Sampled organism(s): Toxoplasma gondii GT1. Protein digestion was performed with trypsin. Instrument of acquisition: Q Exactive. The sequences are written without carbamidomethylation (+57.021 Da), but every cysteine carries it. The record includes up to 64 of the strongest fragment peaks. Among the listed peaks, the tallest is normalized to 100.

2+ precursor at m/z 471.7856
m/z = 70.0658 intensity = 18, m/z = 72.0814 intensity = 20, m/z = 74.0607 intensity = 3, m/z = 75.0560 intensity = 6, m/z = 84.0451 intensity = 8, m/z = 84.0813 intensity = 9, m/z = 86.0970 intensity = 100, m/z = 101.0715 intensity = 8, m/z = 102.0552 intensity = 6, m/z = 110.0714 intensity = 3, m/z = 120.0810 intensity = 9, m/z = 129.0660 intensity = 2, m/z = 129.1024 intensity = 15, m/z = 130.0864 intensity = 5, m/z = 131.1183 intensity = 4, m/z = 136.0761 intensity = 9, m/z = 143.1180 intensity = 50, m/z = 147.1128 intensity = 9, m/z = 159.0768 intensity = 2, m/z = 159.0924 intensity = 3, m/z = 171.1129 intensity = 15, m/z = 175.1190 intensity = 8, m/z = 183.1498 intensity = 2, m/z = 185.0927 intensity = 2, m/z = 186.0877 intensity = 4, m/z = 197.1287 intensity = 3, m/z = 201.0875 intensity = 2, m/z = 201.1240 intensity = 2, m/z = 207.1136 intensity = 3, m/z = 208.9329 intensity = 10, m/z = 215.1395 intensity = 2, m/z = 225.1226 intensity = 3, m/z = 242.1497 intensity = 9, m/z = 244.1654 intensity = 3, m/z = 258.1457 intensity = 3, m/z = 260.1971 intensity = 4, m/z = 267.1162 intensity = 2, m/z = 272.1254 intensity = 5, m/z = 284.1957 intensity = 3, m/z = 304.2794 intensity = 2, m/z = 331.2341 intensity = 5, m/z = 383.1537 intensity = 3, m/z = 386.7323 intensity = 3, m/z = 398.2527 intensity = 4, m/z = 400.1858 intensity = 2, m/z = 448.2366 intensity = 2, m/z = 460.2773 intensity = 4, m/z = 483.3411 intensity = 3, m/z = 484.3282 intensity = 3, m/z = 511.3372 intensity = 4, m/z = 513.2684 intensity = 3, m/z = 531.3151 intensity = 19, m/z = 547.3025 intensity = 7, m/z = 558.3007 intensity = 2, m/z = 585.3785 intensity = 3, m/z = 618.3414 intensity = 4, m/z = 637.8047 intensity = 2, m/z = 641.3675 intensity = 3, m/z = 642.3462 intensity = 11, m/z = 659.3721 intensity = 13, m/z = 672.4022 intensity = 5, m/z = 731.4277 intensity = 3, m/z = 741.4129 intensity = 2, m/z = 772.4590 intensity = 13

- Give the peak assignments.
  y(1) (147.1128), y(2) (260.1971), y(3) (331.2341), y(4) (460.2773), y(5) (531.3151), y(6) (659.3721), y(7) (772.4590), y(7)^2+ (386.7323), b(2) (171.1129), b(3) (284.1957), y(1)-H2O (129.1024), y(1)-NH3 (130.0864), y(6)-H2O (641.3675), y(6)-NH3 (642.3462), a(2) (143.1180), internal AE (201.0875), internal LQ (242.1497), internal AEA (272.1254), internal QAEA (400.1858), Imm-E-H2O (84.0451), Imm-K-NH3 (84.0813), Imm-L/I (86.0970), Imm-Q (101.0715), Imm-E (102.0552)

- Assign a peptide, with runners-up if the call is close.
  GILQAEALK
Estimated confidence: almost certain, 99%

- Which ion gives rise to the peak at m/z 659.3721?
  m/z 659.3721 corresponds to y(6), i.e. the last 6 residues (QAEALK), charge 1+.

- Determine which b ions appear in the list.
  b2 and b3.

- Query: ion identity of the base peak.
  Peak m/z 86.0970 -> Imm-L/I: the immonium ion of leucine or isoleucine.

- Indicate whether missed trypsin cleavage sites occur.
  There are none.